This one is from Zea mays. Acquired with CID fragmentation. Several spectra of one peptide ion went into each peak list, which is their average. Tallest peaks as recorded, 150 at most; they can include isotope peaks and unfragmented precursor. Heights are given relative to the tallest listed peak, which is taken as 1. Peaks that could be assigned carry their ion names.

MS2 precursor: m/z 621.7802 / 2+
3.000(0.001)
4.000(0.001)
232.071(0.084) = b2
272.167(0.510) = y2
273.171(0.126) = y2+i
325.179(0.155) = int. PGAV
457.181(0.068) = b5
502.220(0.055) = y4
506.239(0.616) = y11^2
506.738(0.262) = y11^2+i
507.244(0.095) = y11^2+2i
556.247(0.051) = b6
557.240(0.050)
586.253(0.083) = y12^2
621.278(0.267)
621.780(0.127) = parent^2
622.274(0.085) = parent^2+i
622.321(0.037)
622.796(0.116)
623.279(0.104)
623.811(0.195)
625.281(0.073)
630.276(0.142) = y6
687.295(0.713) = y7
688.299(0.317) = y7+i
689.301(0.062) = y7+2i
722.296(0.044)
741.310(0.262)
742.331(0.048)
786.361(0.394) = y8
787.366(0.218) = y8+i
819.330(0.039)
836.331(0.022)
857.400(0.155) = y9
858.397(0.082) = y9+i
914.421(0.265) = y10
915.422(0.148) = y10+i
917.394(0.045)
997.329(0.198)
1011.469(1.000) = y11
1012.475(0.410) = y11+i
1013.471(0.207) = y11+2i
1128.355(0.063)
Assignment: AC[Carbamidomethyl]PGAVGGADDPR
Probability correct: 99%
Modifications: carbamidomethylation on C2; Monoisotopic mass: 1241.5459 Da; Share of listed intensity explained: 80%; Bonds covered: 9 of 12; Stretches of unproven order: G8-A9, P12-R13